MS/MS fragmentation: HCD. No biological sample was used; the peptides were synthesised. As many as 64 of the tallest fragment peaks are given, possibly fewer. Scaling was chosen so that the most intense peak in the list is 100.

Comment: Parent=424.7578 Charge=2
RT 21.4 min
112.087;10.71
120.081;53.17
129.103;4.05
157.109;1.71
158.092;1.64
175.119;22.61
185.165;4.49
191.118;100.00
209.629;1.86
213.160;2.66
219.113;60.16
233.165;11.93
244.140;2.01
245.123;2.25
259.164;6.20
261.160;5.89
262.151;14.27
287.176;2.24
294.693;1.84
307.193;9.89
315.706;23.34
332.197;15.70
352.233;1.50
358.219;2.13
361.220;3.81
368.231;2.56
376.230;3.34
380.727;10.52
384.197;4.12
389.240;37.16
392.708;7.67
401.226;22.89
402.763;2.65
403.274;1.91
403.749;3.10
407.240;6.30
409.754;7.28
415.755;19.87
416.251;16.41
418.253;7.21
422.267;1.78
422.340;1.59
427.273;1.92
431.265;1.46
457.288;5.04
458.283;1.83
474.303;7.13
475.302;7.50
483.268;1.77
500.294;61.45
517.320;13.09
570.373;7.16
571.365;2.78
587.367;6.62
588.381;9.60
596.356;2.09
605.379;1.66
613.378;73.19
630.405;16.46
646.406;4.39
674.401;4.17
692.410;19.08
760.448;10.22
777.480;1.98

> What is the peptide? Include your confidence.
AFLVRSR
Posterior probability: 0.99
Not ruled out: n/a

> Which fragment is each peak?
112.09 R-NH3 immonium, 120.08 F immonium, 157.11 y1-H2O, 158.09 y1-NH3, 175.12 y1, 185.17 internal LV-CO, 191.12 a2, 213.16 internal LV, 219.11 b2, 233.17 internal FL-CO, 244.14 y2-H2O, 245.12 y2-NH3, 259.16 y4²⁺, 261.16 internal FL, 262.15 y2, 307.19 y5-NH3²⁺, 315.71 y5²⁺, 332.20 b3, 380.73 y6-NH3²⁺, 389.24 y6²⁺, 401.23 y3-NH3, 403.27 a4, 415.76 precursor-H2O²⁺, 418.25 y3, 431.27 b4, 500.29 y4-NH3, 517.32 y4, 587.37 b5, 613.38 y5-NH3, 630.41 y5, 646.41 a6, 674.40 b6, 760.45 y6-NH3, 777.48 y6